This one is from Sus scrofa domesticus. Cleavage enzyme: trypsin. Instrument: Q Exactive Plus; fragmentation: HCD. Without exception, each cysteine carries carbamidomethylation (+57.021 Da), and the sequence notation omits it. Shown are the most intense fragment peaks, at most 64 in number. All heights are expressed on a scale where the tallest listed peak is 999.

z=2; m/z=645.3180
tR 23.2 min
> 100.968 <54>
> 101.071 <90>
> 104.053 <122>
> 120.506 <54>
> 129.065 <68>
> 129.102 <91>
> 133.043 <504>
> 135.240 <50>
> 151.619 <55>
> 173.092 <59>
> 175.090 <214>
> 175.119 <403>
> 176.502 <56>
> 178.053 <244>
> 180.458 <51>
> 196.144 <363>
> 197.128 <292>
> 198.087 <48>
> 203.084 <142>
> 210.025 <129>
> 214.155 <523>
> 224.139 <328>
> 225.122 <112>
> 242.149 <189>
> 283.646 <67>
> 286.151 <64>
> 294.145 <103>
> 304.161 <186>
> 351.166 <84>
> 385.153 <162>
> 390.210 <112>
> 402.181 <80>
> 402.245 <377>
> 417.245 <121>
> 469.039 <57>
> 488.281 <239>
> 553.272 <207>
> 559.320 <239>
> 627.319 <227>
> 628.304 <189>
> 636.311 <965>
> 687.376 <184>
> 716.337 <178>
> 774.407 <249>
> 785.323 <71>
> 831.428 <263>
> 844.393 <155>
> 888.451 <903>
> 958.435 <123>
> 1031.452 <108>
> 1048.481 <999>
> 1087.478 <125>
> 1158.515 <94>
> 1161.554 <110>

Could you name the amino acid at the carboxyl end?
R, arginine.

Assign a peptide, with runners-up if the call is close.
QLCGGSQAAIER (almost certain, 99%)

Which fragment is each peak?
101.071	a1
133.043	immonium C(cam)
175.119	y1
214.155	a2
224.139	b2-H2O
225.122	b2-NH3
242.149	b2
286.151	y2-H2O
304.161	y2
385.153	b3-NH3
402.181	b3
417.245	y3
488.281	y4
559.320	y5
636.311	p-H2O^2
687.376	y6
774.407	y7
785.323	b8-NH3
831.428	y8
888.451	y9
1031.452	y10-NH3
1048.481	y10
1161.554	y11